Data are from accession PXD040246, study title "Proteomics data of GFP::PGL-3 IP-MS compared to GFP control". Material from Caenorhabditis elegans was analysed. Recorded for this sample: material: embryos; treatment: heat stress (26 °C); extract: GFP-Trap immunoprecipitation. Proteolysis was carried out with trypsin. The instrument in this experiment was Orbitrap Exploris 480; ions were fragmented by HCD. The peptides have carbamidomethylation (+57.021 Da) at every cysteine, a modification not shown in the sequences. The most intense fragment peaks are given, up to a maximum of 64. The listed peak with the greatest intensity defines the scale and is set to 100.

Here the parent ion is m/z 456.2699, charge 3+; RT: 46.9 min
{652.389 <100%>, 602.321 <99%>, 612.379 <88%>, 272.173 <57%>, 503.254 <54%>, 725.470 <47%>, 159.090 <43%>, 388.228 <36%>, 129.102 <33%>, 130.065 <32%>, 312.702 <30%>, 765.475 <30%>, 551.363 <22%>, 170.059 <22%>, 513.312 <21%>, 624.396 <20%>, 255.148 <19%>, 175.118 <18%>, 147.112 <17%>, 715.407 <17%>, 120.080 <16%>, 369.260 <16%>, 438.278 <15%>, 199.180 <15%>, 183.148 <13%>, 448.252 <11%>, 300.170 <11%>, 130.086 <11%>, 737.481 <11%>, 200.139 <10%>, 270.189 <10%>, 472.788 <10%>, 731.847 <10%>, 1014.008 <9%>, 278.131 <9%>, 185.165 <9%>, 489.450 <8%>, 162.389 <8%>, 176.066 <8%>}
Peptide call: IRVPWIVDNVR, 99%
Theoretical neutral mass: 1365.7881 Da | Bond coverage: 7 of 10 | From protein: Ubiquinone biosynthesis O-methyltransferase, mitochondrial (coq-3, O18235) | Measured neutral mass: 1365.788 Da | Order not fixed by the main ion series: I1-R2, P4-W5, N9-V10
Annotation: {"159.090": "W immonium", "175.118": "y1", "270.189": "b2", "272.173": "int. WI-CO", "300.170": "int. WI", "369.260": "b3", "388.228": "y3", "503.254": "y4", "602.321": "y5", "624.396": "a5", "652.389": "b5", "715.407": "y6", "737.481": "a6", "765.475": "b6"}